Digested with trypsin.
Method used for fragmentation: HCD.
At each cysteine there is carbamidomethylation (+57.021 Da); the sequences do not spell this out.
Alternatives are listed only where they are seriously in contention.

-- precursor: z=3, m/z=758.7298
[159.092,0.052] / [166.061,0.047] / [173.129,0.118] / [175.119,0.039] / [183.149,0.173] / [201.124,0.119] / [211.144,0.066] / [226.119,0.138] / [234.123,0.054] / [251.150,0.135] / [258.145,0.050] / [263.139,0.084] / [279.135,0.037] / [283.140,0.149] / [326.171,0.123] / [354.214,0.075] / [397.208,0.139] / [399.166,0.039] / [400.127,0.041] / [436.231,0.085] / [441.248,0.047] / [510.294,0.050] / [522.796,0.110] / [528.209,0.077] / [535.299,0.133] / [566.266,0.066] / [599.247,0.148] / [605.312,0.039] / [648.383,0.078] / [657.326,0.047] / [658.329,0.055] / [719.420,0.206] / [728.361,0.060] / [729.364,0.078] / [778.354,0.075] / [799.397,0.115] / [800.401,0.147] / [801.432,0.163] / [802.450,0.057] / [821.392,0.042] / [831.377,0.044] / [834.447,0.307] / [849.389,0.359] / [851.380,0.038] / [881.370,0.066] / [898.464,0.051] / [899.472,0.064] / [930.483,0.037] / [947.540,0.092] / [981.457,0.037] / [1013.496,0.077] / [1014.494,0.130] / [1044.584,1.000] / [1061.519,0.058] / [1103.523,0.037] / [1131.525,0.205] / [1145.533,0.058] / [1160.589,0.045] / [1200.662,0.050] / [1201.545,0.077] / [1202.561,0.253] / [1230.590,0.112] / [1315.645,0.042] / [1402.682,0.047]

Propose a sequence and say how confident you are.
{"IHPDWEAPQGVPIDAIVFGGR": 0.99}

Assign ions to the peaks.
159.092 imm W, 175.119 y1, 183.149 int. PI-CO, 211.144 int. PI, 226.119 int. PQ, 251.150 b2, 283.140 int. PQG, 326.171 int. PID, 397.208 int. PIDA, 399.166 int. PDW, 436.231 y4, 510.294 int. PIDAI, 522.796 y10^2, 528.209 int. PDWE, 535.299 y5, 566.266 b10^2, 599.247 int. PDWEA, 648.383 y6, 719.420 y7, 778.354 b6, 821.392 a7, 831.377 b7-H2O, 834.447 y8, 849.389 b7, 947.540 y9, 1044.584 y10, 1103.523 a10, 1131.525 b10, 1230.590 b11

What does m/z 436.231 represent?
The peak at m/z 436.231 is y4: the last 4 residues (FGGR), charge 1+.